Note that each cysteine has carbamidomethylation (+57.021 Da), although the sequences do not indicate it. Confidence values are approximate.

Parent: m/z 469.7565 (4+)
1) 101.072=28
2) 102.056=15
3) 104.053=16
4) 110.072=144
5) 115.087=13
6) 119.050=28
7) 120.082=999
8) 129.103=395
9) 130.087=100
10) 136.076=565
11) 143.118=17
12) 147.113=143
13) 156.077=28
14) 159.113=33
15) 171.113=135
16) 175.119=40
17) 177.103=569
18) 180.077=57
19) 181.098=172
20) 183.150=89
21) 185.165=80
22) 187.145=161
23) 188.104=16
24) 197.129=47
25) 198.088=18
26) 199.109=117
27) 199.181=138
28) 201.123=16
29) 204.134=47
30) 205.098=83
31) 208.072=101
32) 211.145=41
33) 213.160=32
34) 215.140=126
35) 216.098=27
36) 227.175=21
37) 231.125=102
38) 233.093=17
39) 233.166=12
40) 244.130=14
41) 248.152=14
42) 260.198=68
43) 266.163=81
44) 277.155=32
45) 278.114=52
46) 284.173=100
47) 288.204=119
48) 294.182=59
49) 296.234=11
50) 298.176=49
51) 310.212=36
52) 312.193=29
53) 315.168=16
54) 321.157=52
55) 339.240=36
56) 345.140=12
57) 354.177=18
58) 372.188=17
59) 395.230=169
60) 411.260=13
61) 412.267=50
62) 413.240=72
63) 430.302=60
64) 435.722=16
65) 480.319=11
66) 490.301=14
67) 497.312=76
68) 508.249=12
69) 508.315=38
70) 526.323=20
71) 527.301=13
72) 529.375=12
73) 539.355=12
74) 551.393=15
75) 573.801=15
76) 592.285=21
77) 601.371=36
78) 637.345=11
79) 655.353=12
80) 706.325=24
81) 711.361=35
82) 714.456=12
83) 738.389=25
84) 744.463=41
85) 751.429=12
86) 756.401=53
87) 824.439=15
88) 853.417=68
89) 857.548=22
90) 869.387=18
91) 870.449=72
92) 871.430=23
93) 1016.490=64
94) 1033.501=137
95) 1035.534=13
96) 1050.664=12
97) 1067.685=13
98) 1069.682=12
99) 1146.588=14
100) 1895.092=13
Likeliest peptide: GFPTLTIIYNTQDKHK
ID confidence: very high, 99%
Modified residues: none
Precursor mass error: +4.2 ppm
Intensity explained: 72%
Bonds covered: 10 of 15
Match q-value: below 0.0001
Order not shown by the fragments: G1-F2, P3-I7
Explained peaks:
* 101.072 = imm(Q)
* 110.072 = imm(H)
* 120.082 = imm(F)
* 129.103 = y1-H2O
* 130.087 = y1-NH3
* 136.076 = imm(Y)
* 147.113 = y1
* 171.113 = internal-PT-CO
* 177.103 = a2
* 181.098 = internal-PT-H2O
* 187.145 = internal-TL-CO
* 188.104 = internal-NT-CO
* 197.129 = internal-TL-H2O
* 198.088 = internal-NT-H2O
* 199.109 = internal-PT
* 199.181 = internal-II-CO
* 205.098 = b2
* 215.140 = internal-TL
* 216.098 = internal-NT
* 227.175 = internal-II
* 244.130 = internal-DK
* 266.163 = y2-H2O
* 277.155 = internal-IY
* 278.114 = internal-YN
* 284.173 = y2
* 294.182 = internal-PTL-H2O
* 312.193 = internal-PTL
* 345.140 = internal-TQD
* 372.188 = internal-QDK
* 412.267 = y3
* 413.240 = internal-PTLT
* 435.722 = y7²⁺
* 508.249 = y8-H2O²⁺
* 526.323 = internal-PTLTI
* 527.301 = y4
* 573.801 = y9²⁺
* 637.345 = y5-H2O
* 655.353 = y5
* 738.389 = y6-H2O
* 756.401 = y6
* 853.417 = y7-NH3
* 870.449 = y7
* 1016.490 = y8-NH3
* 1033.501 = y8
* 1146.588 = y9

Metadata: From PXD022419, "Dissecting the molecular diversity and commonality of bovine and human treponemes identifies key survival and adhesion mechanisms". Sample conditions: material: cell pellet. Proteolysis: trypsin. Source instrument: Q Exactive.